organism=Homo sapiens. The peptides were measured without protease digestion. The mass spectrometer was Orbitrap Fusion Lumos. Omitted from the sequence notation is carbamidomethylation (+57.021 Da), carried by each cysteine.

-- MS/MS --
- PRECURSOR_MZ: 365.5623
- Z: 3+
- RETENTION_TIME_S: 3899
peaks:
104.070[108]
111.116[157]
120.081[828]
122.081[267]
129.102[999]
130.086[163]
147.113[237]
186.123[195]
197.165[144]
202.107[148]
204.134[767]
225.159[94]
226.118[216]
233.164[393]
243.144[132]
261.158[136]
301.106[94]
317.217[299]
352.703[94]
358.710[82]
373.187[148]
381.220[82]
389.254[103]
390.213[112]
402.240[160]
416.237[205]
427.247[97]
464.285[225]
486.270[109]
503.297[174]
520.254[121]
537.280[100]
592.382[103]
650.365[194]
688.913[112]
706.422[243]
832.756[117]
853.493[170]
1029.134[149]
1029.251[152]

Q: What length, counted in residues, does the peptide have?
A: Residues: 9.

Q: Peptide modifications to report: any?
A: No, nothing to report.

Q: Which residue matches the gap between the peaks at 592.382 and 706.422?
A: gap=114.040; residue=asparagine (N); residue mass=114.043

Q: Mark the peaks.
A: 147.113 is y1 +K, 204.134 is y2 +G, 317.217 is y3 +I, 464.285 is y4 +F, 592.382 is y5 +K, 706.422 is y6 +N, 853.493 is y7 +F, 427.247 is y7^2, 389.254 is b3 +KLF, 503.297 is b4 +N, 129.102 is y1-H2O, 130.086 is y1-NH3, 225.159 is b2-NH3, 186.123 is b3-H2O^2, 486.270 is b4-NH3, 243.144 is b4-H2O^2, 381.220 is b6-NH3^2, 233.164 is int. LF-CO, 261.158 is int. LF, 390.213 is int. FNK, 537.280 is int. FNKF, 120.081 is F immonium

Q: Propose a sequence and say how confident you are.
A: KLFNKFIGK (0.99)

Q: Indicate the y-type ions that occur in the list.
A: y1, y2, y3, y4, y5, y6 and y7.

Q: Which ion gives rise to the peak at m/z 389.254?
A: The m/z 389.254 peak is b3, meaning the first 3 residues (KLF), charge 1+.